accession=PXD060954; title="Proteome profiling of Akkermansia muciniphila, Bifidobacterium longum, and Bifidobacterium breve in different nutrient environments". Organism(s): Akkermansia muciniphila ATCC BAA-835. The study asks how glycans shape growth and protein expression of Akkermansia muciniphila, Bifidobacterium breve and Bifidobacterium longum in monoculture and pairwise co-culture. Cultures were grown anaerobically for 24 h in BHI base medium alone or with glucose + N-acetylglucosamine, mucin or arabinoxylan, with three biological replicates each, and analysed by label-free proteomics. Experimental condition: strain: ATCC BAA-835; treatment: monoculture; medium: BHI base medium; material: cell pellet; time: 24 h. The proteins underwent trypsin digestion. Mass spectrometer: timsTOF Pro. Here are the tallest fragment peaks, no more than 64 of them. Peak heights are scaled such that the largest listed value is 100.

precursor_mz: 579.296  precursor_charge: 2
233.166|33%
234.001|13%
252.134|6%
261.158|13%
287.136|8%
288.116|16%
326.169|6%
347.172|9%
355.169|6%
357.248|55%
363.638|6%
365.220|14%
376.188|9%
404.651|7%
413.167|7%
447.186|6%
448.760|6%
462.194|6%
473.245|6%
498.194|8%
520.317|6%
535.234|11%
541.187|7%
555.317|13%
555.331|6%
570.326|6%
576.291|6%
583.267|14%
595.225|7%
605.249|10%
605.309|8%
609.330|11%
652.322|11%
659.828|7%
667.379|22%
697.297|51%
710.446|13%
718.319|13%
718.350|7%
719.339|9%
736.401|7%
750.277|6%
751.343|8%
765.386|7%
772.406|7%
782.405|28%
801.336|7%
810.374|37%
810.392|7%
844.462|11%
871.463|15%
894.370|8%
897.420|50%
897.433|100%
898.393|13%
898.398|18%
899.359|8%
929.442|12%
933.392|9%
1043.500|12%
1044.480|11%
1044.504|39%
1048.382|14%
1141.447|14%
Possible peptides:
- LFDDFYPLK (prob. 99%)
Modified residues: none
Share of listed intensity explained: 36%
Backbone bonds with an ion: 7 of 8
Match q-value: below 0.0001
Peak assignments: {"357.248": "y3", "520.317": "y4", "667.379": "y5", "782.405": "y6", "897.433": "y7", "1044.504": "y8", "261.158": "b2", "376.188": "b3", "801.336": "b6", "898.398": "b7", "765.386": "y6-NH3", "233.166": "a2"}